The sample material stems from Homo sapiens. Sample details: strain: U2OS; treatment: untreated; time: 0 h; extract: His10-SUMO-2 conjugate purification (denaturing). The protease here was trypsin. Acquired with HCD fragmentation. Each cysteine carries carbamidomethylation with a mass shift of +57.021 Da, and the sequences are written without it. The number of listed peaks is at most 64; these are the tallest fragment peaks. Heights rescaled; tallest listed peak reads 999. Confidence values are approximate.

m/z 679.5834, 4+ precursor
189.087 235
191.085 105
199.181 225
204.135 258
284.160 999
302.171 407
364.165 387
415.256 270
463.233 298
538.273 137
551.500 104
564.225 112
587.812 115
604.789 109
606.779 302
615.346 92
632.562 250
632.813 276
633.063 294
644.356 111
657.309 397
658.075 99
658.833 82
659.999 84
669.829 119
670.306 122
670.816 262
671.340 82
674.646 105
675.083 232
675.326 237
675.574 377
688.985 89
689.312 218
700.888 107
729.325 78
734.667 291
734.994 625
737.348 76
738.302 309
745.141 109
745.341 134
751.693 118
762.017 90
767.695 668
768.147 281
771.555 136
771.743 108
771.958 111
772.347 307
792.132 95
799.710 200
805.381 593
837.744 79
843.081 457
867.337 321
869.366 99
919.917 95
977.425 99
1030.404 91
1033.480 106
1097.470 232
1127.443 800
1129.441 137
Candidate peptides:
1) STLIVHQRTHTGEKPYECDVCGK [99%]
Modifications: only the fixed ones
Elemental formula: C114H183N35O38S2
Calculated mass: 2714.2905 Da
Bond coverage: 12 of 22
From protein: Zinc finger protein 182 (ZNF182, P17025)
Position in protein: 415-437
Observed mass: 2714.304 Da
Ion assignments: b2 (189.087); y2 (204.135); b3-18 (284.160); b3 (302.171); y3 (364.165); b4 (415.256); y4 (463.233); y9(2+) (564.225); y21(4+) (632.562); y21(4+) isotope (632.813); y21(4+) 2nd isotope (633.063); b17(3+) (659.999); precursor-18(4+) (675.083); precursor-17(4+) (675.326); precursor-17(4+) isotope (675.574); y17(3+) (688.985); y18(3+) (734.667); y6 (738.302); b19(3+) (751.693); y19(3+) (767.695); y20(3+) (805.381); y21(3+) (843.081); y7 (867.337); y8 (1030.404); y9 (1127.443)